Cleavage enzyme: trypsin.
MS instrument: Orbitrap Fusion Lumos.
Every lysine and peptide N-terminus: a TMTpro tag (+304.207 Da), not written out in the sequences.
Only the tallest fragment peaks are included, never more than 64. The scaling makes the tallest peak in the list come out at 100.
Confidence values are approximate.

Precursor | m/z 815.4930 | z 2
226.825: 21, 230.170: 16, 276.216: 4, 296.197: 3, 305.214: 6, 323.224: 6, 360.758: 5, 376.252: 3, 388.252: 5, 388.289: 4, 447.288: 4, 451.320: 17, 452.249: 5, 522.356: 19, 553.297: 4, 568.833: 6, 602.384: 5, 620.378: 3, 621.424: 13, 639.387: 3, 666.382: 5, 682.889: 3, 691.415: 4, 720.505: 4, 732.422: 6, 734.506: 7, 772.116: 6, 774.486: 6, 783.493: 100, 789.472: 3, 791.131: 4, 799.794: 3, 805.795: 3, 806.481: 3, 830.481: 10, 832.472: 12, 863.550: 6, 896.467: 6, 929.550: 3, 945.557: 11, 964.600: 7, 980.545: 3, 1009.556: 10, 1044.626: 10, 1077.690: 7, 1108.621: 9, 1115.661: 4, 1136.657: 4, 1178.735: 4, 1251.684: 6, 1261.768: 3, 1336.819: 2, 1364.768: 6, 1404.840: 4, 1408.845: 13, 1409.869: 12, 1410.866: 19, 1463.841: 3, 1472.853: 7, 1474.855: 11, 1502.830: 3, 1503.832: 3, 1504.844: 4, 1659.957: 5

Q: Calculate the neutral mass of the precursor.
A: Result 1628.971 Da; calc: (m/z − 1.00728) × 2.

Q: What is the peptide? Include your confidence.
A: {"M[+15.9949]TLTEIVAK": "almost certain, 99%"}

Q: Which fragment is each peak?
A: whole tag (305.214), y1 (451.320), b1 (452.249), y2 (522.356), b2 (553.297), b3-CH4SO (602.384), y3 (621.424), b3 (666.382), y4 (734.506), precursor-CH4SO++ (783.493), precursor-H2O++ (806.481), b5-CH4SO (832.472), y5 (863.550), b5 (896.467), b6-CH4SO (945.557), y6 (964.600), b6 (1009.556), b7-CH4SO (1044.626), y7 (1077.690), b7 (1108.621), b8-CH4SO (1115.661), y8 (1178.735)